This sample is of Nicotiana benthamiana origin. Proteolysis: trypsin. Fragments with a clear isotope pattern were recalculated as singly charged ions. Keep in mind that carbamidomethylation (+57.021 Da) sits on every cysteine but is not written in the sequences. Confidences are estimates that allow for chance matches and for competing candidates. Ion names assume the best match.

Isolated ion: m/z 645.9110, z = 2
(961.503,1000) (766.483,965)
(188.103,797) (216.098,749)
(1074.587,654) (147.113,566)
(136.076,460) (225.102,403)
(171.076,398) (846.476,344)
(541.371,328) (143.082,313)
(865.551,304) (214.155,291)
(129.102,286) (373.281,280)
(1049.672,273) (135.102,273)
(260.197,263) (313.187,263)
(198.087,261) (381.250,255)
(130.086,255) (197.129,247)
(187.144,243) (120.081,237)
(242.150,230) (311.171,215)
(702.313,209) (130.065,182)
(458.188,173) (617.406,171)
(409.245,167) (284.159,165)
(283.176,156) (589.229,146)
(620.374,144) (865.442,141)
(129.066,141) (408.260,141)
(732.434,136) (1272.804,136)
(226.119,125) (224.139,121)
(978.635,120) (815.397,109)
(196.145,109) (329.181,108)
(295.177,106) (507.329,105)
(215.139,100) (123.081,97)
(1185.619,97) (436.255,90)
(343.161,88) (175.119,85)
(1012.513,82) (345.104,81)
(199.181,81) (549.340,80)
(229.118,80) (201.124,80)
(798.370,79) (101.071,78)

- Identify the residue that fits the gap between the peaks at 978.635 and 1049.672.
  The residue mass of alanine (A) is 71.037, which matches the gap of 71.037.

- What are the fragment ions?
  y1 (147.113), y5 (541.371), y7 (766.483), y8 (865.551), y9 (978.635), y10 (1049.672), b2 (242.150), b3 (313.187), y1-H2O (129.102), y1-NH3 (130.086), y2-NH3 (201.124), b2-H2O (224.139), b3-H2O (295.177), b4-H2O (408.260), b4-NH3 (409.245), b5-H2O (507.329), b7-H2O (732.434), a1 (101.071), a2 (214.155), internal AIVP (381.250), internal PQPI (436.255), internal PQPIL (549.340), internal PQPILA (620.374)

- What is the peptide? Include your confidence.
  QLAIVPQPILAK
Match confidence: very strong, 99%

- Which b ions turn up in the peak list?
  b2 and b3.

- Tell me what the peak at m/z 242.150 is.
  That peak, m/z 242.150, is b2: the first 2 residues (QL), charge 1+.